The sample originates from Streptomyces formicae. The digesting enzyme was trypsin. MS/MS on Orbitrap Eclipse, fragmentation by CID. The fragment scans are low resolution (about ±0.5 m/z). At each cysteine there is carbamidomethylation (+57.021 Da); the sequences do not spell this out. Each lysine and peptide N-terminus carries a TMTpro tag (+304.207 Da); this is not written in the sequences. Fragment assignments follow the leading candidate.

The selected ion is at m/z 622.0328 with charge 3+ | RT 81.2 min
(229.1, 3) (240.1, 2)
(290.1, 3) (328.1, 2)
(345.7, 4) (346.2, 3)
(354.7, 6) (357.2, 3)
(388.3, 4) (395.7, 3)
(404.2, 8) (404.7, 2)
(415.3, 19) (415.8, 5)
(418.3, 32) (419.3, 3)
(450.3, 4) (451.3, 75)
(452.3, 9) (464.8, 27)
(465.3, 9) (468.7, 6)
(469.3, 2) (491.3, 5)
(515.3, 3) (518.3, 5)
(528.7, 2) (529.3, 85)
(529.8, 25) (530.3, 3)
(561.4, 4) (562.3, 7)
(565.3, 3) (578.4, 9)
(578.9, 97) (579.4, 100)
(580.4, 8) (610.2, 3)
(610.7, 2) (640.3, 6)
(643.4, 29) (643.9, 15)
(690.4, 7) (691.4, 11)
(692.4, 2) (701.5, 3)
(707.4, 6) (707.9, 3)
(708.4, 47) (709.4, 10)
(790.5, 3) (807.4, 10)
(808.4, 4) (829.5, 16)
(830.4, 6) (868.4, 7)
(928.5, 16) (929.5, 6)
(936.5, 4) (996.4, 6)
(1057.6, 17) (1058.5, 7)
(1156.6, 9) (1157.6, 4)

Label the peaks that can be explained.
y3++: 354.7
y4++: 404.2
b4++: 415.3
b1: 418.3
b1 iso1: 419.3
y1: 451.3
y1 iso1: 452.3
b5++: 464.8
y5++: 468.7
b2: 515.3
y6++: 518.3
b6++: 529.3
y2-H2O: 561.4
y2-NH3: 562.3
b7++: 578.9
y2: 579.4
y2 iso1: 580.4
b8++: 643.4
y3-H2O: 690.4
y3-NH3: 691.4
y3-NH3 iso1: 692.4
b3: 701.5
b9++: 707.4
y3: 708.4
y3 iso1: 709.4
y4-NH3: 790.5
y4: 807.4
y4 iso1: 808.4
b4: 829.5
b4 iso1: 830.4
b5: 928.5
b5 iso1: 929.5
y5: 936.5
b6: 1057.6
b6 iso1: 1058.5
b7: 1156.6
b7 iso1: 1157.6

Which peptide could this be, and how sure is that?
- IPWQVEVEQK (confidence 0.99)